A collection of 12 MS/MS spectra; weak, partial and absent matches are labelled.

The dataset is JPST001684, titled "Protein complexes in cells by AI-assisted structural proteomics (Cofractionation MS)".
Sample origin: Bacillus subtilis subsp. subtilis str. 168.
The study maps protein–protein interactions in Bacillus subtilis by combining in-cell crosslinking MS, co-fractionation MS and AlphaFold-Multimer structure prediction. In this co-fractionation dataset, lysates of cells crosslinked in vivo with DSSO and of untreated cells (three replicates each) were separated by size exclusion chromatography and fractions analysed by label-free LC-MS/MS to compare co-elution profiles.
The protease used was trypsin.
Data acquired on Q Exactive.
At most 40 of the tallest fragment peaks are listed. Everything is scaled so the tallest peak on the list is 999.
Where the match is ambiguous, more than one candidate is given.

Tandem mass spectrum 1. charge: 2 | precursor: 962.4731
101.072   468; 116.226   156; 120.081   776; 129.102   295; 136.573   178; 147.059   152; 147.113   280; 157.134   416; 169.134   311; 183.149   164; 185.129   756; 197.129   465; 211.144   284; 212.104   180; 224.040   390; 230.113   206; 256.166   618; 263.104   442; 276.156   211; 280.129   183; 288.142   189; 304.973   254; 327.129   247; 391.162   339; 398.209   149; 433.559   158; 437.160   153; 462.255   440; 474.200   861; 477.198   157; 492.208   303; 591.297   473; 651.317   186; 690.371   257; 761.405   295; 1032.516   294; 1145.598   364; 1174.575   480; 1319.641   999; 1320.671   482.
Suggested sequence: FDQTIC[+71.0371]LE[+14.0157]QAVESVEK
Confidence in the match: 40%
Other candidates: nothing close
Fragment annotation:
m/z 147.113: y1
m/z 276.156: y2
m/z 462.255: y4
m/z 591.297: y5
m/z 690.371: y6
m/z 761.405: y7
m/z 1032.516: y9
m/z 1145.598: y10
m/z 1319.641: y11
m/z 263.104: b2
m/z 391.162: b3
m/z 492.208: b4
m/z 129.102: y1-H2O
m/z 651.317: y11-H2O++
m/z 474.200: b4-H2O
m/z 212.104: QT-H2O internal
m/z 230.113: QT internal
m/z 101.072: immonium Q
m/z 120.081: immonium F

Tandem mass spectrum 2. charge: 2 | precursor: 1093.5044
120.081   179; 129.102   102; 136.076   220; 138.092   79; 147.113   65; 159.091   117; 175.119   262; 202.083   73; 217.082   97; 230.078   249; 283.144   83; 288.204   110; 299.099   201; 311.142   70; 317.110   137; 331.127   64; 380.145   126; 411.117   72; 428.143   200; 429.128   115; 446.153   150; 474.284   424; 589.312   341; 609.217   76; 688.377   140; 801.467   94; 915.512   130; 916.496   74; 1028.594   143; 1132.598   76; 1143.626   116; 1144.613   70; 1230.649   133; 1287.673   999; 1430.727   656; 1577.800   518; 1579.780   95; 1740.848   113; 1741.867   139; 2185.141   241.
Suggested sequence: DNSEYFE(+14.02)GSDLNLVDWLR
Confidence in the match: 90%
Other candidates: nothing close
Mods: methylation on E7
Share of listed intensity explained: 86%
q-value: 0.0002
Fragment annotation:
m/z 175.119: y1
m/z 288.204: y2
m/z 474.284: y3
m/z 589.312: y4
m/z 688.377: y5
m/z 801.467: y6
m/z 915.512: y7
m/z 1028.594: y8
m/z 1143.626: y9
m/z 1230.649: y10
m/z 1287.673: y11
m/z 1430.727: y12
m/z 1577.800: y13
m/z 1740.848: y14
m/z 230.078: b2
m/z 317.110: b3
m/z 446.153: b4
m/z 609.217: b5
m/z 299.099: b3-H2O
m/z 428.143: b4-H2O
m/z 429.128: b4-NH3
m/z 202.083: a2
m/z 217.082: SE internal
m/z 283.144: YF-CO internal
m/z 311.142: YF internal
m/z 331.127: NSE internal
m/z 380.145: SEY internal
m/z 120.081: immonium F
m/z 136.076: immonium Y
m/z 159.091: immonium W

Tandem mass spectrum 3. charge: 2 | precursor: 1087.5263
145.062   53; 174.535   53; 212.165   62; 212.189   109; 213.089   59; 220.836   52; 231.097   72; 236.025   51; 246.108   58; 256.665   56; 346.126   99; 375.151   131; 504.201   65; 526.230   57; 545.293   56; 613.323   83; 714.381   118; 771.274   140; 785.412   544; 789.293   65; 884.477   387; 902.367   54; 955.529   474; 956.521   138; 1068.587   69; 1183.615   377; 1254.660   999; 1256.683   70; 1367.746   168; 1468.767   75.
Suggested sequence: SGETEDSTIADIAVATN(-17.03)AGQIK
Confidence in the match: 50%
Other candidates: SGETEDSTIADIAVATNAGQ(-17.03)IK, 20%
The doubt is over which residue is modified.
Fragment annotation, assuming the first:
m/z 613.323: y6
m/z 714.381: y7
m/z 785.412: y8
m/z 884.477: y9
m/z 955.529: y10
m/z 1068.587: y11
m/z 1183.615: y12
m/z 1254.660: y13
m/z 1367.746: y14
m/z 145.062: b2
m/z 375.151: b4
m/z 504.201: b5
m/z 789.293: b8-H2O
m/z 902.367: b9-H2O
m/z 246.108: a3
m/z 231.097: ET internal
m/z 346.126: TED internal

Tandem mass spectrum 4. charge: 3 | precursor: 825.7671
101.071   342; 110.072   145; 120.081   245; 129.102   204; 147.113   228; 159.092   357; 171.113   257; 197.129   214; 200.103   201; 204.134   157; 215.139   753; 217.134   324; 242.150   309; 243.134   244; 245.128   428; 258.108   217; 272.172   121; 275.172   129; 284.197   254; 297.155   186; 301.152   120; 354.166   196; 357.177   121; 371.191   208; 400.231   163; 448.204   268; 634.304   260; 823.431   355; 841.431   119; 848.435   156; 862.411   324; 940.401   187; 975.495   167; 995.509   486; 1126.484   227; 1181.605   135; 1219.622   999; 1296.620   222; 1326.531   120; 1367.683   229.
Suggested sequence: QELLQQTIQATPFITDEELAGK picked at isotope +2
Confidence in the match: 90%
Other candidates: nothing close
Mods: none
Share of listed intensity explained: 67%
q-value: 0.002
Fragment annotation:
m/z 147.113: y1
m/z 204.134: y2
m/z 275.172: y3
m/z 862.411: y8
m/z 975.495: y9
m/z 1219.622: y11
m/z 995.509: y18++
m/z 258.108: b2
m/z 371.191: b3
m/z 841.431: b7
m/z 129.102: y1-H2O
m/z 354.166: b3-NH3
m/z 823.431: b7-H2O
m/z 101.071: a1
m/z 197.129: TI-H2O internal
m/z 200.103: QA internal
m/z 215.139: TI internal
m/z 217.134: PF-CO internal
m/z 242.150: LQ internal
m/z 243.134: EL internal
m/z 245.128: PF internal
m/z 301.152: QAT internal
m/z 120.081: immonium F

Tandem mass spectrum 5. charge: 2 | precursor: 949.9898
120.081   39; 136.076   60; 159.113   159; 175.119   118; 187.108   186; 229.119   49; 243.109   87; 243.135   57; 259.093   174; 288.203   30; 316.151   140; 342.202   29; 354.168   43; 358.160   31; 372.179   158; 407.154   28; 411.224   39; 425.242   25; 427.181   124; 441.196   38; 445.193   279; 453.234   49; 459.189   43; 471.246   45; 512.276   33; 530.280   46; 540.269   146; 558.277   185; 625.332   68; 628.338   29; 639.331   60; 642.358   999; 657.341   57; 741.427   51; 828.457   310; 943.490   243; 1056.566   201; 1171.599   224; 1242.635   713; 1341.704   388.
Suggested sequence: SVEELVADLDSVPE(+14.02)NIR
Confidence in the match: 85%
Other candidates: nothing close
Mods: methylation on E14
Share of listed intensity explained: 92%
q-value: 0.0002
Fragment annotation:
m/z 175.119: y1
m/z 288.203: y2
m/z 642.358: y5
m/z 741.427: y6
m/z 828.457: y7
m/z 943.490: y8
m/z 1056.566: y9
m/z 1171.599: y10
m/z 1242.635: y11
m/z 1341.704: y12
m/z 187.108: b2
m/z 316.151: b3
m/z 445.193: b4
m/z 558.277: b5
m/z 657.341: b6
m/z 625.332: y5-NH3
m/z 427.181: b4-H2O
m/z 540.269: b5-H2O
m/z 639.331: b6-H2O
m/z 159.113: a2
m/z 530.280: a5
m/z 229.119: VE internal
m/z 243.135: EL internal
m/z 259.093: EE internal
m/z 342.202: ELV internal
m/z 354.168: EEL-H2O internal
m/z 358.160: VEE internal
m/z 372.179: EEL internal
m/z 471.246: VEEL internal

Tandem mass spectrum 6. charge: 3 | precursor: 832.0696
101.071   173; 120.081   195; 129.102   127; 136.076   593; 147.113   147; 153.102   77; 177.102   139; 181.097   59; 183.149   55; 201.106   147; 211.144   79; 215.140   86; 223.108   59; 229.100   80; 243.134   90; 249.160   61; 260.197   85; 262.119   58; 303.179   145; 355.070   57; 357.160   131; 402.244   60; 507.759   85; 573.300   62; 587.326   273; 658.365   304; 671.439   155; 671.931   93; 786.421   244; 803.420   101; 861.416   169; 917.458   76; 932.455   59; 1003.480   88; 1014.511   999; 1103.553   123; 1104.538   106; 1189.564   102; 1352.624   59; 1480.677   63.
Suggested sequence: GFGILNHTFDSYQPMQAGQVGGR(+14.02)
Confidence in the match: 40%
Other candidates: nothing close
Fragment annotation:
m/z 303.179: y3
m/z 402.244: y4
m/z 587.326: y6
m/z 658.365: y7
m/z 786.421: y8
m/z 917.458: y9
m/z 1014.511: y10
m/z 507.759: y10++
m/z 262.119: b3
m/z 1189.564: b11
m/z 1352.624: b12
m/z 1480.677: b13
m/z 177.102: a2
m/z 201.106: PM-CO internal
m/z 229.100: PM internal
m/z 357.160: QPM internal
m/z 101.071: immonium Q
m/z 120.081: immonium F
m/z 136.076: immonium Y

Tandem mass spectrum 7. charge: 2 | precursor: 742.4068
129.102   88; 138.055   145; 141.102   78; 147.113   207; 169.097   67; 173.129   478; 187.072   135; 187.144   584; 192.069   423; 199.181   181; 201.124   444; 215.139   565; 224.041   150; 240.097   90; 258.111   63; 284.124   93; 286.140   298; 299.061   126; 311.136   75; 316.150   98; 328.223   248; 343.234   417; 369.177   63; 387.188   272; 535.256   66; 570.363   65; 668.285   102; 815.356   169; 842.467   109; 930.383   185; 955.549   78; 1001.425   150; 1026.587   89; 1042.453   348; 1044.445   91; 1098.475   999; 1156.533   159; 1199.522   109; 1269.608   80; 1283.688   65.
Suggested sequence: TVEQAIE(+14.02)EGAVPVK
Confidence in the match: 45%
Other candidates: TVEQAIEE(+14.02)GAVPVK, 45%
The doubt is over which residue is modified.
Fragment annotation, assuming the first:
m/z 147.113: y1
m/z 343.234: y3
m/z 570.363: y6
m/z 842.467: y8
m/z 955.549: y9
m/z 1026.587: y10
m/z 1283.688: y12
m/z 201.124: b2
m/z 129.102: y1-H2O
m/z 173.129: a2
m/z 240.097: EGA-H2O internal
m/z 258.111: EGA internal

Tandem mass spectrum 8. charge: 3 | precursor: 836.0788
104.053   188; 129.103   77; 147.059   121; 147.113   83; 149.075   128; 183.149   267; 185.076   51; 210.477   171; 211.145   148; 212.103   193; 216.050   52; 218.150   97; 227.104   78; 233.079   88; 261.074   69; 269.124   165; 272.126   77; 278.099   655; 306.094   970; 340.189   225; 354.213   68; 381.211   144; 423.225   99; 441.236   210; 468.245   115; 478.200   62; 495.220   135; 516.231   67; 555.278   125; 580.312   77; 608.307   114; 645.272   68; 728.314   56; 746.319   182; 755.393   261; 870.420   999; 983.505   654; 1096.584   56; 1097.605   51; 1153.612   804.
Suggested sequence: MC[+71.0371]PIETPEGPNIGLIN[+0.9840]SLSSYAK
Confidence in the match: 90%
Other candidates: nothing close
Fragment annotation:
m/z 147.113: y1
m/z 218.150: y2
m/z 381.211: y3
m/z 468.245: y4
m/z 555.278: y5
m/z 755.393: y7
m/z 870.420: y8
m/z 983.505: y9
m/z 1096.584: y10
m/z 1153.612: y11
m/z 306.094: b2
m/z 516.231: b4
m/z 645.272: b5
m/z 746.319: b6
m/z 129.103: y1-H2O
m/z 728.314: b6-H2O
m/z 278.099: a2
m/z 183.149: PI-CO internal
m/z 211.145: PI internal
m/z 212.103: PN internal
m/z 227.104: PE internal
m/z 269.124: GPN internal
m/z 340.189: PIE internal
m/z 441.236: PIET internal
m/z 495.220: PEGPN internal
m/z 608.307: PEGPNI internal
m/z 104.053: immonium M

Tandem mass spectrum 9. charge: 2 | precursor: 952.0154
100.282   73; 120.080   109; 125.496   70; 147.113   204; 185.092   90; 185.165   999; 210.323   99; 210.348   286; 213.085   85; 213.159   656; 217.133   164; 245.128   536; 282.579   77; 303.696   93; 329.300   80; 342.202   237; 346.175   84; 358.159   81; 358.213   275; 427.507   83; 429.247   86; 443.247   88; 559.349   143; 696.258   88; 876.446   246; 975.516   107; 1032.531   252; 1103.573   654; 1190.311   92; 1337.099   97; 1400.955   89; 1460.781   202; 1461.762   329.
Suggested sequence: VIETPFIAGVAMDGIE(+14.02)VK
Confidence in the match: 80%
Other candidates: nothing close
Fragment annotation:
m/z 147.113: y1
m/z 559.349: y5
m/z 876.446: y8
m/z 975.516: y9
m/z 1032.531: y10
m/z 1103.573: y11
m/z 1460.781: y14
m/z 213.159: b2
m/z 342.202: b3
m/z 443.247: b4
m/z 185.165: a2
m/z 217.133: PF-CO internal
m/z 245.128: PF internal
m/z 346.175: TPF internal
m/z 358.213: PFI internal
m/z 429.247: PFIA internal
m/z 120.080: immonium F

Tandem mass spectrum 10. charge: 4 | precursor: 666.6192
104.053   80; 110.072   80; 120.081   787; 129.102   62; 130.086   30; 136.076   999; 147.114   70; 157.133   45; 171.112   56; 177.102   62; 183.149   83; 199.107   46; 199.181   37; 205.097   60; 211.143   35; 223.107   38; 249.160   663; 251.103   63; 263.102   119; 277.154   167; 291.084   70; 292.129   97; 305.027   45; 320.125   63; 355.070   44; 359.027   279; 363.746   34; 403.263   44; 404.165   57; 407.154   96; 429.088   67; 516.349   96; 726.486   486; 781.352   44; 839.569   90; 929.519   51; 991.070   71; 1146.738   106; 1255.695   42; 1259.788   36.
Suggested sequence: LYSGFDPTADSLHIGHLLPILTLR(+14.02)
Confidence in the match: 40%
Other candidates: nothing close
Fragment annotation:
m/z 403.263: y3
m/z 516.349: y4
m/z 726.486: y6
m/z 363.746: y6++
m/z 839.569: y7
m/z 1146.738: y10
m/z 277.154: b2
m/z 249.160: a2
m/z 171.112: IG internal
m/z 177.102: GF-CO internal
m/z 183.149: LP-CO internal
m/z 199.107: PT internal
m/z 205.097: GF internal
m/z 211.143: LP internal
m/z 223.107: YS-CO internal
m/z 251.103: YS internal
m/z 263.102: FD internal
m/z 292.129: SGF internal
m/z 320.125: GFD internal
m/z 407.154: SGFD internal
m/z 110.072: immonium H
m/z 120.081: immonium F
m/z 136.076: immonium Y

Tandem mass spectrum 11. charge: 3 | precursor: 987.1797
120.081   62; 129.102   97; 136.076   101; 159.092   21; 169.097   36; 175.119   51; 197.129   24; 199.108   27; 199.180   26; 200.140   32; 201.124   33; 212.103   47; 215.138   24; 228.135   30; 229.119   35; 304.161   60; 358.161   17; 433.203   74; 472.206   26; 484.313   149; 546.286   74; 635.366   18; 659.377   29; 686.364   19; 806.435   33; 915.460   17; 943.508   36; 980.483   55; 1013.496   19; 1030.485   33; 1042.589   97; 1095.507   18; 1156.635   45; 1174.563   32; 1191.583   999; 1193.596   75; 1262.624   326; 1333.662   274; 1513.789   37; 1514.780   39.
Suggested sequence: KLLEPTFGGVNLEDIAAPNC[+71.0371]FIIEER
Confidence in the match: 90%
Other candidates: nothing close
Fragment annotation:
m/z 175.119: y1
m/z 304.161: y2
m/z 433.203: y3
m/z 546.286: y4
m/z 659.377: y5
m/z 806.435: y6
m/z 980.483: y7
m/z 1191.583: y9
m/z 1262.624: y10
m/z 1333.662: y11
m/z 484.313: b4
m/z 943.508: b9
m/z 1042.589: b10
m/z 1156.635: b11
m/z 635.366: b12++
m/z 1513.789: b14
m/z 1174.563: y9-NH3
m/z 169.097: AP internal
m/z 199.108: PT internal
m/z 200.140: NL-CO internal
m/z 201.124: DI-CO internal
m/z 212.103: PN internal
m/z 228.135: NL internal
m/z 229.119: DI internal
m/z 358.161: LED internal
m/z 472.206: NLED internal
m/z 120.081: immonium F
m/z 1514.780: b14 iso1

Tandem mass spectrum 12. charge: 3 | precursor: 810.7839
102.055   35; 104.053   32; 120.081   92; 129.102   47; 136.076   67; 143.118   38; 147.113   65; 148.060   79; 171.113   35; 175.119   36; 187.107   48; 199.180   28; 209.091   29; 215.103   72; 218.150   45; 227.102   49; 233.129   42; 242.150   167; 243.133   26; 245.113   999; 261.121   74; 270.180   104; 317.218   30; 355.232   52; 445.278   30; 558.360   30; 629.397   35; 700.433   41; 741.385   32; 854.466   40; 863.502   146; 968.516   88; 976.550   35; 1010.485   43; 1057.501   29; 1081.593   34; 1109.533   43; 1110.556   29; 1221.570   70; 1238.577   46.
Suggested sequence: AARE(+14.02)EGILGGISSGAAIYAALQVAK
Confidence in the match: 30%
Other candidates: AAREE(+14.02)GILGGISSGAAIYAALQVAK, 30%; AAR(+14.02)EEGILGGISSGAAIYAALQVAK, 25%
The doubt is over which residue is modified.
Fragment annotation, assuming the first:
m/z 147.113: y1
m/z 218.150: y2
m/z 317.218: y3
m/z 445.278: y4
m/z 558.360: y5
m/z 629.397: y6
m/z 700.433: y7
m/z 863.502: y8
m/z 741.385: b7
m/z 854.466: b8
m/z 968.516: b10
m/z 1081.593: b11
m/z 129.102: y1-H2O
m/z 102.055: immonium E
m/z 136.076: immonium Y